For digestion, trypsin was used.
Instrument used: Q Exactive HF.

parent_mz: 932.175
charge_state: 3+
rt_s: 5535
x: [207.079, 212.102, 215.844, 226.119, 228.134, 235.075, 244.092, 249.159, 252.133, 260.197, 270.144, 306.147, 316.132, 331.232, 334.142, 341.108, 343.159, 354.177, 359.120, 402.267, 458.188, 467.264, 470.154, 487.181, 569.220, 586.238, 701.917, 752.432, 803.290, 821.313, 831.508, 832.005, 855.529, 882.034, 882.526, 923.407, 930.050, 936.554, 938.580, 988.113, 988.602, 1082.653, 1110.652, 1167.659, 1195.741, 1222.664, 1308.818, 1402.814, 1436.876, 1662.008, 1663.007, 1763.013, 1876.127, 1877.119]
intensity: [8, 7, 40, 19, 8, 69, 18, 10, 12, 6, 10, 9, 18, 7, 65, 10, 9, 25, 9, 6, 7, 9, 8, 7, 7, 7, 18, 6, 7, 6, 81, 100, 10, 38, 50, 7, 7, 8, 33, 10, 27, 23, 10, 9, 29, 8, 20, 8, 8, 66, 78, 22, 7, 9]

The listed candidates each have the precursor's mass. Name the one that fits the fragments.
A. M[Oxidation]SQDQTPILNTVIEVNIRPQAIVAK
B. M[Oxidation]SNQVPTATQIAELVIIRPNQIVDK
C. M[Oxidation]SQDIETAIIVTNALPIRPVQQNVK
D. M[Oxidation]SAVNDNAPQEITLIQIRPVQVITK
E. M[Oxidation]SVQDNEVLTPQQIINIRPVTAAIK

(E)
The number of matched b and y ions is 1 for A, 1 for B, 1 for C, 2 for D and 16 for E.

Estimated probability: 99%
Peak annotations:
y2 +IK: 260.197
y3 +A: 331.232
y4 +A: 402.267
y8: 855.529
y10 +NI: 1082.653
y11 +I: 1195.741
y12 +I: 1308.818
y13 +Q: 1436.876
y15 +PQ: 1662.008
y15²⁺: 831.508
y16²⁺ +T: 882.034
y17 +L: 1876.127
y17²⁺: 938.580
y18²⁺ +V: 988.113
b2 +M[Oxidation]S: 235.075
b3 +V: 334.142
y17-NH3²⁺: 930.050
y22-NH3²⁺: 1222.664
b3-CH4SO: 270.144
b3-H2O: 316.132
b7-NH3: 803.290
a2: 207.079
a3: 306.147
internal PQ: 226.119
internal VQ: 228.134
internal QD: 244.092
internal DNE-H2O: 341.108
internal VQD: 343.159
internal PQQ: 354.177
internal DNE: 359.120
internal DNEV: 458.188
y15²⁺ iso1: 832.005
y15 iso1: 1663.007
y17 iso1: 1877.119